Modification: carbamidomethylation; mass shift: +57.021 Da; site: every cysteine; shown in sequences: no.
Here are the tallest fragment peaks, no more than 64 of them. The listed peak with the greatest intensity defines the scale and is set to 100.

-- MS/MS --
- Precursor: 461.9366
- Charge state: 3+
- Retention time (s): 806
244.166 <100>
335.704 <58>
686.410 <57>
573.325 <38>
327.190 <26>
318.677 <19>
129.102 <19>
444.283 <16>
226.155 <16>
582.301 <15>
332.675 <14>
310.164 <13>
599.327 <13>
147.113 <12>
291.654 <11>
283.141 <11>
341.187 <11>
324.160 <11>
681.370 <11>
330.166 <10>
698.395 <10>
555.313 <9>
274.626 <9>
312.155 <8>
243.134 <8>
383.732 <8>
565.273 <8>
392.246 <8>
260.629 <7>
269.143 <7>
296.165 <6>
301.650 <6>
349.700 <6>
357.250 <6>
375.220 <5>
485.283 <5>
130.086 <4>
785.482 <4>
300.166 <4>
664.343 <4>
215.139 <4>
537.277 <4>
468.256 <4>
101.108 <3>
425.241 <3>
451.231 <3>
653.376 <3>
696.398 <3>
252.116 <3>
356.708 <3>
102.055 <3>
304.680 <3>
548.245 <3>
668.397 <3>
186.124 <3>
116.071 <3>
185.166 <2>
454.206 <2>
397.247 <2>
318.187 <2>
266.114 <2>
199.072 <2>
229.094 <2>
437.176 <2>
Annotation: 244.166 (y2) | 686.410 (y6) | 573.325 (y5) | 129.102 (b2^2) | 444.283 (y4) | 226.155 (y2-H2O) | 582.301 (b5-NH3) | 599.327 (b5) | 147.113 (y1) | 291.654 (b5-NH3^2) | 341.187 (b6-NH3^2) | 681.370 (b6-NH3) | 330.166 (int LES) | 698.395 (b6) | 555.313 (y5-H2O) | 312.155 (int LES-H2O) | 243.134 (int LE) | 349.700 (b6^2) | 357.250 (y3) | 485.283 (b4) | 130.086 (y1-NH3) | 785.482 (y7) | 300.166 (b5^2) | 215.139 (int LE-CO) | 468.256 (b4-NH3) | 101.108 (a1) | 102.055 (imm(E)) | 668.397 (y6-H2O) | 186.124 (b3^2) | 229.094 (int NN)
Putative peptide: KKNNNVLESLPK - 0.99
Mods: none; Precursor mass error: -0.1 ppm; Share of listed intensity explained: 61%; Bond coverage: 10 of 11; Taxon: Saccharomyces cerevisiae; Neutral mass: 1382.788 Da; Stretches of unproven order: none

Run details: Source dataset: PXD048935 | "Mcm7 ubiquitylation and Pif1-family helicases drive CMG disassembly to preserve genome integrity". Organism of origin: Saccharomyces cerevisiae. Sample details: strain: W303 background; material: cell extract immunoprecipitate; time: mid S-phase; extract: IgG immunoprecipitation, gel lane cut into 40 slices. Cleavage enzyme: trypsin. For these measurements the instrument was Orbitrap Exploris 480.